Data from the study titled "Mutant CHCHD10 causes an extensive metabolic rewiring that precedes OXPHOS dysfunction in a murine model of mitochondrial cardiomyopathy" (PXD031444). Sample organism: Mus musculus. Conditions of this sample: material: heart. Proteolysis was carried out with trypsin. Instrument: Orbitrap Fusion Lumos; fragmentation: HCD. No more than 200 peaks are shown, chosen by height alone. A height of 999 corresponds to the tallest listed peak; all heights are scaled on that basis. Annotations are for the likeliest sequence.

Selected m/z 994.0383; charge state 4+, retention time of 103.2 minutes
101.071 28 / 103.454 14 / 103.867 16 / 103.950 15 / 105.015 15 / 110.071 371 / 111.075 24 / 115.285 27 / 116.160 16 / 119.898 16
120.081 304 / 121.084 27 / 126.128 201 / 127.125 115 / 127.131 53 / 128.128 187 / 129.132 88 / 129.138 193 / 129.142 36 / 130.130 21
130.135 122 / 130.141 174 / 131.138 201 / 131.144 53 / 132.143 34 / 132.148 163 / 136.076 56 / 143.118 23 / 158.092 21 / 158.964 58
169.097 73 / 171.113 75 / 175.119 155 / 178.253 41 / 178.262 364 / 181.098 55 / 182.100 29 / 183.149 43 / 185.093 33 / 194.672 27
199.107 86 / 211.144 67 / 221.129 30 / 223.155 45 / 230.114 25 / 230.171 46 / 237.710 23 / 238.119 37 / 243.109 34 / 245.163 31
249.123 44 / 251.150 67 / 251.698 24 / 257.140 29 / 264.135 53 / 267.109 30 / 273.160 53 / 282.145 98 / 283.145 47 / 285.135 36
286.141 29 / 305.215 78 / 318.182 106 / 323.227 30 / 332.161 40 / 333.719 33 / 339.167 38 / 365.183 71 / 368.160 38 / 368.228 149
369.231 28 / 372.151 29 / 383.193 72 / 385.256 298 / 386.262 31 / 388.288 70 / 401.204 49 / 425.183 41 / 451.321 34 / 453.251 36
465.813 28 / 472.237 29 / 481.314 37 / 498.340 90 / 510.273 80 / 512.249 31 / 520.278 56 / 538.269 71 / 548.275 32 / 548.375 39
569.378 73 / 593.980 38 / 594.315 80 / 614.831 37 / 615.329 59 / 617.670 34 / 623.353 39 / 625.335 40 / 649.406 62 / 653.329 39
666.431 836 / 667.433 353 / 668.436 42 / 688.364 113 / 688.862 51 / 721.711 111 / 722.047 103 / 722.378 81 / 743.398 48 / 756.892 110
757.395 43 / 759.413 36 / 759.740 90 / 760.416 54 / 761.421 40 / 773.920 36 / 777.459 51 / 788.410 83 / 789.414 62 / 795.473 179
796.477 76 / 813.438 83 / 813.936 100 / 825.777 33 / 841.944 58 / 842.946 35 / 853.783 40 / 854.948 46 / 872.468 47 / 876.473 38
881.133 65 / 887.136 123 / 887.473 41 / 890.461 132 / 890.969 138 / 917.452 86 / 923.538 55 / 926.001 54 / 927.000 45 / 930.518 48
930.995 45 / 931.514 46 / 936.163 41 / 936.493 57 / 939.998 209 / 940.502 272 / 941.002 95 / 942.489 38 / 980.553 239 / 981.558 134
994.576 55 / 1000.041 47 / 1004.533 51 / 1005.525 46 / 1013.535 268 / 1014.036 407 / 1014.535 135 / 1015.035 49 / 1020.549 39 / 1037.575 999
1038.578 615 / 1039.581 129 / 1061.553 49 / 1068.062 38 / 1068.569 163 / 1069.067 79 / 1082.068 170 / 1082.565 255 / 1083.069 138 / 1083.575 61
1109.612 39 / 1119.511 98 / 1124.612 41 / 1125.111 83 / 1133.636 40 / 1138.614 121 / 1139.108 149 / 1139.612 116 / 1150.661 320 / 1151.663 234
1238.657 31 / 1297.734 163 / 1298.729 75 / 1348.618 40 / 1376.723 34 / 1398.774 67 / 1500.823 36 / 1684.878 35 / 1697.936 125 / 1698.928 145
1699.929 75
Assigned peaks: [(101.071, "Q immonium"), (110.071, "H immonium"), (111.075, "H immonium 13C"), (120.081, "F immonium"), (121.084, "F immonium 13C"), (126.128, "reporter ion"), (127.125, "reporter ion"), (127.131, "reporter ion"), (128.128, "reporter ion"), (129.132, "reporter ion"), (129.138, "reporter ion"), (129.142, "reporter ion"), (130.130, "reporter ion"), (130.135, "reporter ion"), (130.141, "reporter ion"), (131.138, "reporter ion"), (131.144, "reporter ion"), (132.143, "reporter ion"), (132.148, "reporter ion"), (136.076, "Y immonium"), (143.118, "a2"), (158.092, "y1-17"), (169.097, "internal-PA"), (171.113, "b2"), (175.119, "y1"), (181.098, "internal-PT-18"), (183.149, "internal-LP-28"), (199.107, "internal-PT"), (211.144, "internal-LP"), (221.129, "internal-TF-28"), (223.155, "internal-LH-28"), (243.109, "internal-GGQ"), (249.123, "internal-TF"), (251.150, "internal-LH"), (257.140, "internal-FH-28"), (267.109, "internal-HE"), (285.135, "internal-FH"), (305.215, "tag ion"), (318.182, "b3"), (333.719, "y6(2+)"), (368.160, "internal-GFY"), (368.228, "y3-17"), (369.231, "y3-17 13C"), (372.151, "internal-GGQE"), (385.256, "y3"), (386.262, "y3 13C"), (401.204, "internal-PTTT"), (425.183, "internal-GFYG"), (481.314, "y4-17"), (498.340, "y4"), (510.273, "a5"), (538.269, "b5"), (548.275, "internal-PTTTF"), (569.378, "y5"), (593.980, "b13(3+)"), (594.315, "b13(3+) 13C"), (649.406, "y6-17"), (666.431, "y6"), (667.433, "y6 13C"), (668.436, "y6 13C2"), (721.711, "b16(3+)"), (722.047, "b16(3+) 13C"), (722.378, "b16(3+) 13C2"), (759.413, "b17(3+)"), (759.740, "b17(3+) 13C"), (760.416, "a7"), (761.421, "a7 13C"), (777.459, "y7-18"), (788.410, "b7"), (789.414, "b7 13C"), (795.473, "y7"), (796.477, "y7 13C"), (890.461, "b13(2+)"), (890.969, "b13(2+) 13C"), (917.452, "b8"), (923.538, "y8"), (930.995, "b14-18(2+)"), (939.998, "b14(2+)"), (940.502, "b14(2+) 13C"), (941.002, "b14(2+) 13C2"), (980.553, "y9"), (981.558, "y9 13C"), (1004.533, "b15-18(2+)"), (1013.535, "b15(2+)"), (1014.036, "b15(2+) 13C"), (1014.535, "b15(2+) 13C2"), (1015.035, "b15(2+) 13C3"), (1020.549, "y10-17"), (1037.575, "y10"), (1038.578, "y10 13C"), (1039.581, "y10 13C2"), (1082.068, "b16(2+)"), (1082.565, "b16(2+) 13C"), (1083.069, "b16(2+) 13C2"), (1083.575, "b16(2+) 13C3"), (1119.511, "b10"), (1133.636, "y11-17"), (1138.614, "b17(2+)"), (1139.108, "b17(2+) 13C"), (1139.612, "b17(2+) 13C2"), (1150.661, "y11"), (1151.663, "y11 13C"), (1297.734, "y12"), (1298.729, "y12 13C"), (1398.774, "y13"), (1697.936, "y16"), (1698.928, "y16 13C"), (1699.929, "y16 13C2")]
Sequence: LGFYGLHESDLDK[TMTpro]VFHLPTTTFIGGQEPALPLR
Certainty: high, 99%
Formula: C179[13C]7H283N43[15N]2O51
Calculated monoisotopic mass: 3972.1110 Da
Source protein: 2-oxoglutarate dehydrogenase complex component E1 (Ogdh, Q60597)
Species: Mus musculus
Precursor neutral mass: 3972.124 Da
Order not fixed by the main ion series: L1-G2, Y4-G5, L6-H7, S9-D10, L11-K13, P18-T20, P31-L32